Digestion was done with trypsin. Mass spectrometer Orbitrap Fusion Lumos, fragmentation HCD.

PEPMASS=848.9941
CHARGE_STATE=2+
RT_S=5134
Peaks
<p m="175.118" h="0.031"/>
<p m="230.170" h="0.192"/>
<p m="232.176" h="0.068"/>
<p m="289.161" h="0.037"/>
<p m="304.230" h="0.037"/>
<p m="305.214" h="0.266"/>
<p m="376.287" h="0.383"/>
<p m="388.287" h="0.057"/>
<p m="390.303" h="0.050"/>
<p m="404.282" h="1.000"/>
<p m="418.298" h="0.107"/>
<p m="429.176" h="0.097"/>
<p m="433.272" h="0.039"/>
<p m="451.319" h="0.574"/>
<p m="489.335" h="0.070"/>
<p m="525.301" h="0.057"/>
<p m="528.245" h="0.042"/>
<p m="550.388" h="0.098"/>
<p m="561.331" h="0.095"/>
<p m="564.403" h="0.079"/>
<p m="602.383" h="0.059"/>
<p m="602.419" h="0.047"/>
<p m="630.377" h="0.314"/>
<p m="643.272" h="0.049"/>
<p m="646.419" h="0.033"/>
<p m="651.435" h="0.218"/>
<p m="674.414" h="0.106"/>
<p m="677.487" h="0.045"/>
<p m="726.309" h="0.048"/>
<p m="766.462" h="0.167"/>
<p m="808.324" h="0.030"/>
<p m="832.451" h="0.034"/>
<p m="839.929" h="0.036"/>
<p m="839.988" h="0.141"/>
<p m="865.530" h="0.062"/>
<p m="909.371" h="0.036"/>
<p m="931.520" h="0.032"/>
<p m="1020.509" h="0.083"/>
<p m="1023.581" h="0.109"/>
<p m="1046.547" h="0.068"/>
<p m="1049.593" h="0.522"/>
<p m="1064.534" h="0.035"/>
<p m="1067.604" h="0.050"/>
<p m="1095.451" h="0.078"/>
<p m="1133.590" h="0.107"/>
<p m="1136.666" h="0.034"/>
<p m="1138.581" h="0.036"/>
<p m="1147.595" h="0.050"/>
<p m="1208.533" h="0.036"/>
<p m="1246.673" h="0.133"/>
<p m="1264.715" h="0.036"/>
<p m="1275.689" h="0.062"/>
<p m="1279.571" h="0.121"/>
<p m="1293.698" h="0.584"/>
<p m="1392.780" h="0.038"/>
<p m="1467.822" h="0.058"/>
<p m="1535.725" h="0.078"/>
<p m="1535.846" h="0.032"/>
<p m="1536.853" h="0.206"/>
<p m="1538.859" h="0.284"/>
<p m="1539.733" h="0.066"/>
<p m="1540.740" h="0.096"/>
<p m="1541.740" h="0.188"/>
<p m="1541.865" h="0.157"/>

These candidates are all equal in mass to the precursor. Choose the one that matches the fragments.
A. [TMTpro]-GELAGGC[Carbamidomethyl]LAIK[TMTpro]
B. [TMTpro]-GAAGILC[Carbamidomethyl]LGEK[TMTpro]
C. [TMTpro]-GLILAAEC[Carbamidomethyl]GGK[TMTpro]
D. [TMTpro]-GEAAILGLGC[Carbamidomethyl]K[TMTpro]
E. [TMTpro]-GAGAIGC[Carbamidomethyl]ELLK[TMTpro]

Candidate E: [TMTpro]-GAGAIGC[Carbamidomethyl]ELLK[TMTpro]. b and y ions that find a matching peak: 4 for A, 8 for B, 2 for C, 2 for D and 12 for E.

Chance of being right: 90%
Fragment annotation: 451.32 = y1 | 305.21 = cleaved tag | 839.99 = p-H2O++ | 1246.67 = b10 | 1023.58 = y6 | 1133.59 = b9 | 674.41 = b5 | 561.33 = b4 | 1020.51 = b8 | 564.40 = y2 | 677.49 = y3 | 433.27 = b2 | 1264.72 = y9 | 1136.67 = y7 | 646.42 = a5